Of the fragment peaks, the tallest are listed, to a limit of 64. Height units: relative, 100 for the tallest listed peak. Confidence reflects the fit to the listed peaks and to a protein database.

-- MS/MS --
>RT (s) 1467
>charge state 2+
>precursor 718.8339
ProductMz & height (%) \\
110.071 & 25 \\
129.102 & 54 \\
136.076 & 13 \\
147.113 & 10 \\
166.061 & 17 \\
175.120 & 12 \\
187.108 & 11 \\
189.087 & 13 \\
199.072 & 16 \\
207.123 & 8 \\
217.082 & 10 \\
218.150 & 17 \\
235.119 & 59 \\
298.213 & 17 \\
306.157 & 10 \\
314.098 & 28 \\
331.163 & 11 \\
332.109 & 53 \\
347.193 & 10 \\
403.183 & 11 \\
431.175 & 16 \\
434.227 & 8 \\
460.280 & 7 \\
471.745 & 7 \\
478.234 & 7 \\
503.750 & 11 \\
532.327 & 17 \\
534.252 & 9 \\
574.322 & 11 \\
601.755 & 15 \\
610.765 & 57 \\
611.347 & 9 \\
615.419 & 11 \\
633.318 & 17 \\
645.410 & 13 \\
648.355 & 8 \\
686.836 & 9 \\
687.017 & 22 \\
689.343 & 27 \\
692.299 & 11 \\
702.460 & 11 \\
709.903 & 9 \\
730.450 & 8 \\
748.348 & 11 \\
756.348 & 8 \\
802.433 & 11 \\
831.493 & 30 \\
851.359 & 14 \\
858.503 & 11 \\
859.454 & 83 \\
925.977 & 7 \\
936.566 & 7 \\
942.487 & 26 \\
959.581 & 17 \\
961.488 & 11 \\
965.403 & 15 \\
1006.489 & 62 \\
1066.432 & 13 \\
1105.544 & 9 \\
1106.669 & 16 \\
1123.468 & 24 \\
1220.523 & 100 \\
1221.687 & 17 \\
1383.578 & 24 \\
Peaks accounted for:
147.113	y1 +K
218.150	y2 +A
347.193	y3 +E
460.280	y4 +L
574.322	y5 +N
689.343	y6 +D
802.433	y7 +L
859.454	y8 +G
1006.489	y9 +M(ox)
503.750	y9^2
1105.544	y10 +V
217.082	b2 +DT
332.109	b3 +D
431.175	b4 +V
129.102	y1-H2O
942.487	y9-CH4SO
199.072	b2-H2O
314.098	b3-H2O
189.087	a2
403.183	a4
686.836	precursor-CH4SO^2
Peptide: DTDVM(ox)GLDNLEAK, 99%
Modifications: oxidation on M5 | Elemental formula: C58H97N15O25S | Monoisotopic mass: 1435.6501 Da | Error: +2.2 ppm | Intensity explained: 40% | Cleavages seen: 11 of 12 | From protein: Bifunctional purine biosynthesis protein PurH (purH, B2URE6) | Protein positions: 376-388 | Organism: Akkermansia muciniphila | Observed mass: 1435.653 Da
Probably co-isolated: PHALLLKYPGTNCDVETER/3 at m/z 719.37, with y1 175.120, b2 235.119, b3 306.157, b5 532.327, y4 534.252, y5 633.318, b6 645.410, y6 748.348, y7 851.359, b8 936.566, y8 965.403, y10 1123.468, y11 1220.523, y12 1383.578

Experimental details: Species: Akkermansia muciniphila ATCC BAA-835. Recorded for this sample: strain: MucT (ATCC BAA-835); material: cells; medium: basal medium; treatment: vehicle control; time: 12 h. Enzymatic digestion was performed using trypsin. MS/MS on Orbitrap Exploris 480, fragmentation by HCD.